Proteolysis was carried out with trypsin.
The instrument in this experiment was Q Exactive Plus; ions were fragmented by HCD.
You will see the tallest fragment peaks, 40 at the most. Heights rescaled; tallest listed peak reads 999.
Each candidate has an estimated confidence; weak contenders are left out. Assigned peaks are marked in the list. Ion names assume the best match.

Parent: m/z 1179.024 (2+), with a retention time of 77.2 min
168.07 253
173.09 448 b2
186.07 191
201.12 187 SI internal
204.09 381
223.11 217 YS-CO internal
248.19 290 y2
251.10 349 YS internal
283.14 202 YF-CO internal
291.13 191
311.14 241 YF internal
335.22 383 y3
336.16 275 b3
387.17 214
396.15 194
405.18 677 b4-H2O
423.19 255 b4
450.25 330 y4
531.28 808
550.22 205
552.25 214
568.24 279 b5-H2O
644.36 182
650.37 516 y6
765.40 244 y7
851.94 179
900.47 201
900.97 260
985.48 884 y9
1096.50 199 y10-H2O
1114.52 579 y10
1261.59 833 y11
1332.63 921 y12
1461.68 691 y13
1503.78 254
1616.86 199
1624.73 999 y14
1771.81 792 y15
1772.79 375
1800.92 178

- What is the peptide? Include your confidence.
  TAYSYFYEAFEGYDSIDSPK[Label:2H(4)]
Conf.: 99%
Alternatives: none found

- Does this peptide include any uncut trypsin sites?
  None present.

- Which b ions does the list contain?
  b2, b3 and b4.

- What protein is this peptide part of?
  26S proteasome non-ATPase regulatory subunit 11 (PSMD11, O00231), residues 227 to 246.